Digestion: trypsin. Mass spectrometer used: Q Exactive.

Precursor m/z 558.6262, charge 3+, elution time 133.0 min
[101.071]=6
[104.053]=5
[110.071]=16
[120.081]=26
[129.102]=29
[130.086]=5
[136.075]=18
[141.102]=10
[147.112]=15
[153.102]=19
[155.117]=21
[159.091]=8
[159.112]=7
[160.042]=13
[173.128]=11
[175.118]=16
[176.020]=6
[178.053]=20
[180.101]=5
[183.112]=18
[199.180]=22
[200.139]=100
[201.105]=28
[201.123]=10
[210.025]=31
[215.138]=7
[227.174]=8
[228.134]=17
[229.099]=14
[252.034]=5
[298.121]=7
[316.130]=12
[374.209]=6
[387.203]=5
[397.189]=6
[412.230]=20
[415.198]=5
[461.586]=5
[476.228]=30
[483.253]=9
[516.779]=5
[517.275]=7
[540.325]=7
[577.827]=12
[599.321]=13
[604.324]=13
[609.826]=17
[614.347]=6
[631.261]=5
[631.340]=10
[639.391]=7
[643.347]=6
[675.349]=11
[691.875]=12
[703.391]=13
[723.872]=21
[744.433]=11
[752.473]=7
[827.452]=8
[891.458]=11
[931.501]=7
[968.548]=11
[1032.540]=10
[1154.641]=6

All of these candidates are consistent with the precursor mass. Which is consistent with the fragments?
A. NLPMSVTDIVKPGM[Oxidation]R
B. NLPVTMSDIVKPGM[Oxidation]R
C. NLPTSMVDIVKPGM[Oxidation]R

A, namely NLPMSVTDIVKPGM[Oxidation]R.

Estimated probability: 99%
What each peak is: 175.12 y1; 476.23 y4; 604.32 y5; 703.39 y6; 931.50 y8; 1032.54 y9; 516.78 y9^2+; 609.83 y11^2+; 675.35 y12^2+; 723.87 y13^2+; 228.13 b2; 412.23 y4-CH4SO; 540.33 y5-CH4SO; 639.39 y6-CH4SO; 752.47 y7-CH4SO; 968.55 y9-CH4SO; 577.83 y11-CH4SO^2+; 643.35 y12-CH4SO^2+; 691.88 y13-CH4SO^2+; 200.14 a2; 298.12 int. PMS-H2O; 316.13 int. PMS; 415.20 int. PMSV; 104.05 imm. M